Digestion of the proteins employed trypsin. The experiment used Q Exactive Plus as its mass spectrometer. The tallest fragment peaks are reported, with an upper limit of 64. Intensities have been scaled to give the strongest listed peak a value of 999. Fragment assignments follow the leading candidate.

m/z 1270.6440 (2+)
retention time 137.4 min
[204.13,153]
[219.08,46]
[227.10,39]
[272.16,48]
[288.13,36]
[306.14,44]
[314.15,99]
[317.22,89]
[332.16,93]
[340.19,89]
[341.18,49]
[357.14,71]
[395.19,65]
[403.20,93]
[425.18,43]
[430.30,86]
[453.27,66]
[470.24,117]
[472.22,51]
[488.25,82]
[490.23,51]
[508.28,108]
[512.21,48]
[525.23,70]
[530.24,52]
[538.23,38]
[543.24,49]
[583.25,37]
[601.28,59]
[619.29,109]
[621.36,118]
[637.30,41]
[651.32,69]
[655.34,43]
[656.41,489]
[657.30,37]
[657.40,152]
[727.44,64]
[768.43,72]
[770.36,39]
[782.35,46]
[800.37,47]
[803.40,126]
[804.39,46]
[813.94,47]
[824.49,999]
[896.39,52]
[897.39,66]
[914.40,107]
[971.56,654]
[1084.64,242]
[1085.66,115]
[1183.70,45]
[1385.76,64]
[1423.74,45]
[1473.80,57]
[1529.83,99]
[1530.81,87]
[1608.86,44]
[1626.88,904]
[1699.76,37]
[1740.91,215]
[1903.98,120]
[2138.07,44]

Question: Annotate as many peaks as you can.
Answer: 204.13 (y2+); 317.22 (y3+); 430.30 (y4+); 656.41 (y6+); 727.44 (y7+); 824.49 (y8+); 971.56 (y9+); 1084.64 (y10+); 1183.70 (y11+); 1385.76 (y13+); 1529.83 (y15+); 1626.88 (y16+); 813.94 (y16++); 1740.91 (y17+); 1903.98 (y18+); 2138.07 (y20+); 219.08 (b2+); 332.16 (b3+); 403.20 (b4+); 490.23 (b5+); 637.30 (b6+); 800.37 (b7+); 914.40 (b8+); 1608.86 (y16-H2O+); 314.15 (b3-H2O+); 472.22 (b5-H2O+); 619.29 (b6-H2O+); 782.35 (b7-H2O+); 896.39 (b8-H2O+); 897.39 (b8-NH3+); 1699.76 (b16-NH3+); 227.10 (int. PE); 272.16 (int. SIA); 288.13 (int. ASF-H2O); 306.14 (int. ASF); 340.19 (int. PEL); 357.14 (int. PGSD); 395.19 (int. PAPE); 425.18 (int. FYN); 453.27 (int. PELI); 508.28 (int. PAPEL); 512.21 (int. SFYN); 543.24 (int. PGSDSV); 621.36 (int. PAPELI)

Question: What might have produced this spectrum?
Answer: MSIASFYNPGSDSVIFPAPELIGK
How sure: 99%